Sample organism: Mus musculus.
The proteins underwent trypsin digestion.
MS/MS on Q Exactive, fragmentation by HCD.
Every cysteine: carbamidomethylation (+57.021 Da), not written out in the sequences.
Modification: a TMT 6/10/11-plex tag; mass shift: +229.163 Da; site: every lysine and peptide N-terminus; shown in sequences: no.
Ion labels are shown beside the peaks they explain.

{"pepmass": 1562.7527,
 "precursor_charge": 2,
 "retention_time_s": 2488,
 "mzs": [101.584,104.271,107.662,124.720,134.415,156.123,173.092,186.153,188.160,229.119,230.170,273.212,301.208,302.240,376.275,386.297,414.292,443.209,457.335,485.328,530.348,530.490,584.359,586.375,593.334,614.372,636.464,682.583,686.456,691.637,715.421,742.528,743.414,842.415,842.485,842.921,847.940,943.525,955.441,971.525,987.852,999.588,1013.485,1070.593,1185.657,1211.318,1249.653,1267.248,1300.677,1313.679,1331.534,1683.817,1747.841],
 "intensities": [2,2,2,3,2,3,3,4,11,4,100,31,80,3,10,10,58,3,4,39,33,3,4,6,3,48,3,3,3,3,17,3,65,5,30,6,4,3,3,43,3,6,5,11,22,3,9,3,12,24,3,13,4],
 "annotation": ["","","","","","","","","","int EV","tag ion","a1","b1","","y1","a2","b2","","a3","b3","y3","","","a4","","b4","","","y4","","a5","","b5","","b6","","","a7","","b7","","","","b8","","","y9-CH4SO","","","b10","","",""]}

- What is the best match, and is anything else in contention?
  ALAEEVEVQDGPNDDGEM(+15.99)FM(+15.99)RPGK - 0.99

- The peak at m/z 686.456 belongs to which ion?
  The peak at m/z 686.456 is the ion y4, which here means the last 4 residues (RPGK), charge 1+.